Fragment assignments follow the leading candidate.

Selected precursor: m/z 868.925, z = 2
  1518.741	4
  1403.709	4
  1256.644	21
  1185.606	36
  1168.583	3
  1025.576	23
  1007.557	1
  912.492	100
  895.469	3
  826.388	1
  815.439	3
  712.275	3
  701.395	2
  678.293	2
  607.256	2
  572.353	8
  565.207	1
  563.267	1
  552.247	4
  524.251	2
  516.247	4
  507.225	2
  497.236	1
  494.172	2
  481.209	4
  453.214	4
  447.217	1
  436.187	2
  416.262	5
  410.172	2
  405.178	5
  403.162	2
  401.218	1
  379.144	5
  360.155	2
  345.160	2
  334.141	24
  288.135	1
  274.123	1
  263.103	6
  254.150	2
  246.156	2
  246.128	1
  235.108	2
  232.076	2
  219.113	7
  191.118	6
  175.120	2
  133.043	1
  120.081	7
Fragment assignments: 175.120 is y1; 246.156 is y2; 416.262 is y4; 572.353 is y6; 701.395 is y7; 815.439 is y8; 912.492 is y9; 1025.576 is y10; 1185.606 is y11; 1256.644 is y12; 1403.709 is y13; 1518.741 is y14; 219.113 is b2; 334.141 is b3; 481.209 is b4; 552.247 is b5; 712.275 is b6; 895.469 is y9-NH3; 1007.557 is y10-H2O; 1168.583 is y11-NH3; 191.118 is a2; 453.214 is a4; 524.251 is a5; 232.076 is int. AC(cam); 235.108 is int. FD-CO; 246.128 is int. C(cam)L-CO; 263.103 is int. FD; 274.123 is int. C(cam)L; 345.160 is int. AC(cam)L; 379.144 is int. FAC(cam); 410.172 is int. FDF; 494.172 is int. DFAC(cam); 497.236 is int. PNEGV; 120.081 is imm. F; 133.043 is imm. C(cam)
Rank 1: AFDFAC(cam)LPNEGVGLAR
P(correct): 0.99
Other possibilities: nothing close
Formula: C77H117N21O23S
Share of listed intensity explained: 92%
Bond coverage: 12 of 15
Order not shown by the fragments: A1-F2, G11-V12, G13-L14

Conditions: This one is from Enterobacter cloacae. Recorded for this sample: strain: ATCC 23355; material: cell lysate; extract: streptavidin enrichment of click-labelled proteins. Cleaved with trypsin. Recorded on Q Exactive Plus. The peak lists were processed by MaxQuant, which moves fragments of known charge to their 1+ m/z.